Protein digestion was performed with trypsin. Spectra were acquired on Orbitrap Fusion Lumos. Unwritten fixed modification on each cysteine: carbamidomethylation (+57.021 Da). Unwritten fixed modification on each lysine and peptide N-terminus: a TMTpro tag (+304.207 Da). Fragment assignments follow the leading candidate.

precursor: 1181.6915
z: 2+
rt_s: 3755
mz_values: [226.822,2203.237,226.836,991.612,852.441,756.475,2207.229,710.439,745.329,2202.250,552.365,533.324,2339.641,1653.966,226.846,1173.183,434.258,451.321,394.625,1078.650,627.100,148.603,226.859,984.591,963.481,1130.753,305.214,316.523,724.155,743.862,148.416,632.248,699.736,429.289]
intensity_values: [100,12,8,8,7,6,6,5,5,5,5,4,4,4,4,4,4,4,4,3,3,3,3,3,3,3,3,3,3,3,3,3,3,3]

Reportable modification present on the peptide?
No.

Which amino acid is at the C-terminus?
Lysine, written K.

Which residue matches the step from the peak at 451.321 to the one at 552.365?
For a gap of 101.044, the match is threonine (T), with residue mass 101.048.

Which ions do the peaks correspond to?
451.321 y1 | 552.365 y2 | 710.439 y4 | 991.612 y7 | 1078.650 y8 | 434.258 b1 | 533.324 b2 | 852.441 b5 | 1173.183 parent-NH3++ | 305.214 intact tag

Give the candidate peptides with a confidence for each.
* EVFGDKSPAISATK (99%)

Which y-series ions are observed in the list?
y1, y2, y4, y7 and y8.

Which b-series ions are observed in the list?
b1, b2 and b5.

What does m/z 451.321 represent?
m/z 451.321: y1, the last residue (K), charge 1+.

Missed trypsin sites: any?
1 in total, after K6.